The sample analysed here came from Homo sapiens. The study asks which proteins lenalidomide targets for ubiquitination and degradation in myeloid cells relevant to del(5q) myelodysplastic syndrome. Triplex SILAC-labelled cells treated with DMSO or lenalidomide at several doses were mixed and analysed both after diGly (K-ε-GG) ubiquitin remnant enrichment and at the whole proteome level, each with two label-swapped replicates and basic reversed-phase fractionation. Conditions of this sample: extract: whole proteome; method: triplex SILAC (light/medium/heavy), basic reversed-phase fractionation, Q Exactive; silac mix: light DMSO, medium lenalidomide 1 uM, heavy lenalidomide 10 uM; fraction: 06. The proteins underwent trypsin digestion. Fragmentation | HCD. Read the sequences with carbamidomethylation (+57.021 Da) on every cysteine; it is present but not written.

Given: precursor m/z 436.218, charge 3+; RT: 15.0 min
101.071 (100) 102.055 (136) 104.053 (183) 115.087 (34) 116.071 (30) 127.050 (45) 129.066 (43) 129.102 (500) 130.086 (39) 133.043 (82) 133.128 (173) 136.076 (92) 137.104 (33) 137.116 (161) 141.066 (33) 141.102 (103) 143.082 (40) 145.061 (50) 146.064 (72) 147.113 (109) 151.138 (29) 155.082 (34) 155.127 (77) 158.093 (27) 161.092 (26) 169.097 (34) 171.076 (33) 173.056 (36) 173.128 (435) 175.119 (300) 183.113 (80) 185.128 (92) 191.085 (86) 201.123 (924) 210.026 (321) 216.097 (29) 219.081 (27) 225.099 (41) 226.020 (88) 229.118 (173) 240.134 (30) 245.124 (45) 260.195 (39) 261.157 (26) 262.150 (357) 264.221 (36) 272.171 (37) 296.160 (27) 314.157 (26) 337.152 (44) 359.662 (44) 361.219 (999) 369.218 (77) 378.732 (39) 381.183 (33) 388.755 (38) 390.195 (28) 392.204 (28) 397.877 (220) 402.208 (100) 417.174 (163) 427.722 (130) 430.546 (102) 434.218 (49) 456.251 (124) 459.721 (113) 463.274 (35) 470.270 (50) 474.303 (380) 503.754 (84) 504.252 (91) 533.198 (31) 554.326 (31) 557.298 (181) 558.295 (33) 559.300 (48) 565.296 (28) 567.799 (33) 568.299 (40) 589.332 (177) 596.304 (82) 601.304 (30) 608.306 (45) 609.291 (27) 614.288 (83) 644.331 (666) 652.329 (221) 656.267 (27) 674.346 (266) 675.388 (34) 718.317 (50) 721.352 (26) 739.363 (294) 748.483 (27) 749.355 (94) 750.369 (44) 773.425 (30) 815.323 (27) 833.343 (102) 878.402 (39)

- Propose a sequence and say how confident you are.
  DGKKECDIVSR
Probability correct: 90%

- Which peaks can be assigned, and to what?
  y1 (175.119); y2 (262.150); y3 (361.219); y4 (474.303); y5 (589.332); y6 (749.355); y7 (878.402); y8 2+ (503.754); y9 2+ (567.799); y10 2+ (596.304); y10 3+ (397.877); b2 (173.056); b6 (718.317); b6 2+ (359.662); b7 (833.343); b7 2+ (417.174); y1-NH3 (158.093); y2-NH3 (245.124); a2 (145.061); precursor-NH3 3+ (430.546); internal KECD (533.198); imm(E) (102.055); imm(C(cam)) (133.043); y8 2+ 13C (504.252); y9 2+ 13C (568.299)